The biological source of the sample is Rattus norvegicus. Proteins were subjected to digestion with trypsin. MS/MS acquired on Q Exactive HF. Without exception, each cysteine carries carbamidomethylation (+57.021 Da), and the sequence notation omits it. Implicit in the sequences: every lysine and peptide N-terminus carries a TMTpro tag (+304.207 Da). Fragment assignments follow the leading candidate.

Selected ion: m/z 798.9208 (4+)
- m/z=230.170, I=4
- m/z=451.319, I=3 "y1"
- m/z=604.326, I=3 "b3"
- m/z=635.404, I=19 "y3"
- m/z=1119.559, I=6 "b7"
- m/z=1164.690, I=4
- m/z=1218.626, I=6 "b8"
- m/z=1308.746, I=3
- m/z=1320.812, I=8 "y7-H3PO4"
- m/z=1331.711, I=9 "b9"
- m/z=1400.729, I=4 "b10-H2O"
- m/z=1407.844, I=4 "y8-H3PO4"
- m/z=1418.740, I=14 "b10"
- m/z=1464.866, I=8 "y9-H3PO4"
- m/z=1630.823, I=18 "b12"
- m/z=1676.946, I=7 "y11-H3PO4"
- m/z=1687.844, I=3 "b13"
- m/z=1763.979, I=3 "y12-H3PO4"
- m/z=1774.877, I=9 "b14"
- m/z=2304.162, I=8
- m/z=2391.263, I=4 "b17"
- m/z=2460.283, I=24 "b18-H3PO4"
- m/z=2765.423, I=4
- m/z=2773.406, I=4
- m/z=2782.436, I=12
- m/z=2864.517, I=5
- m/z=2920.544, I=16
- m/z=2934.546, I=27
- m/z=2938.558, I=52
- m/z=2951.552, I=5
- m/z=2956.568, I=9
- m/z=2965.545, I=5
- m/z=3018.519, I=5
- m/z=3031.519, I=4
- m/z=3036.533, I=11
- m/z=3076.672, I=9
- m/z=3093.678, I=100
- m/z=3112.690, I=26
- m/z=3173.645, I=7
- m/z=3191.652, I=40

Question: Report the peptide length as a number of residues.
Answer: Peptide length = 21 residues.

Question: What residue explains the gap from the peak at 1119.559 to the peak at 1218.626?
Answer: A difference of 99.067 is observed; it matches valine (V), residue mass 99.068.

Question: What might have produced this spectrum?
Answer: SPDRTEEVLSPDGSPSKS[+79.9663]PSK, high, 85% / SPDRTEEVLSPDGSPS[+79.9663]KSPSK, very low, 10%
The doubt is over which residue is modified.

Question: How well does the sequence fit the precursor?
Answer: Error +0.3 ppm vs. calculated m/z 798.9206.

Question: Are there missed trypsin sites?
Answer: Missed cleavage count: 2; located after R4 and K17.